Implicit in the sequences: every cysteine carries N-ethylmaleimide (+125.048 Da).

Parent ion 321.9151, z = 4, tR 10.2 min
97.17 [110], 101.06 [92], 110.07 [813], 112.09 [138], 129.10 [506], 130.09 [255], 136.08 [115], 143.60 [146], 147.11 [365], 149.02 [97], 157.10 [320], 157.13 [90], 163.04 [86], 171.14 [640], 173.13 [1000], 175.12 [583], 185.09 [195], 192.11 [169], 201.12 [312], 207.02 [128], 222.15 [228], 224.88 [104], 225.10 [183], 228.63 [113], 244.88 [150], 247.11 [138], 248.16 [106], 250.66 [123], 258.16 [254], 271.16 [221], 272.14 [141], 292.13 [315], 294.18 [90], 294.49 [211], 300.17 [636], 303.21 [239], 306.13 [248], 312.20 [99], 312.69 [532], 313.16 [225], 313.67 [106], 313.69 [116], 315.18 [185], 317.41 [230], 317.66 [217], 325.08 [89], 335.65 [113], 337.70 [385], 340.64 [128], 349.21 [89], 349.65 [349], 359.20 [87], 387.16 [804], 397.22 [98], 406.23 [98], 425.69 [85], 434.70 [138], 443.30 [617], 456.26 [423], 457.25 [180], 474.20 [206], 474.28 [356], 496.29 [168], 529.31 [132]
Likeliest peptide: RDDSHSLGNKR
Confidence: confident, 99%
Matched intensity: 50%
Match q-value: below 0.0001
Protein match: RE24907p (Saf-B, Q8IGV1)
Protein positions: 848-858
Order not shown by the fragments: R1-D2
Interpreted peaks:
97.17 [110] [unassigned], 101.06 [92] [unassigned], 110.07 [813] [Imm-H], 112.09 [138] [Imm-R-NH3], 129.10 [506] [unassigned], 130.09 [255] [unassigned], 136.08 [115] [unassigned], 143.60 [146] [y2-NH3(2+)], 147.11 [365] [unassigned], 149.02 [97] [unassigned], 157.10 [320] [unassigned], 157.13 [90] [unassigned], 163.04 [86] [unassigned], 171.14 [640] [unassigned], 173.13 [1000] [internal SL-CO], 175.12 [583] [y1], 185.09 [195] [unassigned], 192.11 [169] [unassigned], 201.12 [312] [internal SL], 207.02 [128] [unassigned], 222.15 [228] [unassigned], 224.88 [104] [unassigned], 225.10 [183] [internal SH], 228.63 [113] [unassigned], 244.88 [150] [unassigned], 247.11 [138] [unassigned], 248.16 [106] [unassigned], 250.66 [123] [unassigned], 258.16 [254] [unassigned], 271.16 [221] [y7(3+)], 272.14 [141] [b2], 292.13 [315] [unassigned], 294.18 [90] [y5(2+)], 294.49 [211] [unassigned], 300.17 [636] [y8(3+)], 303.21 [239] [y2], 306.13 [248] [b5(2+)], 312.20 [99] [unassigned], 312.69 [532] [unassigned], 313.16 [225] [unassigned], 313.67 [106] [unassigned], 313.69 [116] [unassigned], 315.18 [185] [unassigned], 317.41 [230] [p-H2O(4+)], 317.66 [217] [p-NH3(4+)], 325.08 [89] [unassigned], 335.65 [113] [unassigned], 337.70 [385] [y6(2+)], 340.64 [128] [b6-H2O(2+)], 349.21 [89] [unassigned], 349.65 [349] [b6(2+)], 359.20 [87] [unassigned], 387.16 [804] [b3], 397.22 [98] [y7-H2O(2+)], 406.23 [98] [y7(2+)], 425.69 [85] [b8-H2O(2+)], 434.70 [138] [b8(2+)], 443.30 [617] [unassigned], 456.26 [423] [unassigned], 457.25 [180] [y4-NH3], 474.20 [206] [b4], 474.28 [356] [y4], 496.29 [168] [unassigned], 529.31 [132] [unassigned]

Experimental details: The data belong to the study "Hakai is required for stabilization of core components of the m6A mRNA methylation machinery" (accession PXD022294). Source organism: Drosophila melanogaster. Sample conditions: strain: S2R+; material: cells; genotype: control knockdown (lacZ dsRNA). For digestion, trypsin was used. The peptide ions were fragmented by HCD; the mass spectrometer was Q Exactive Plus.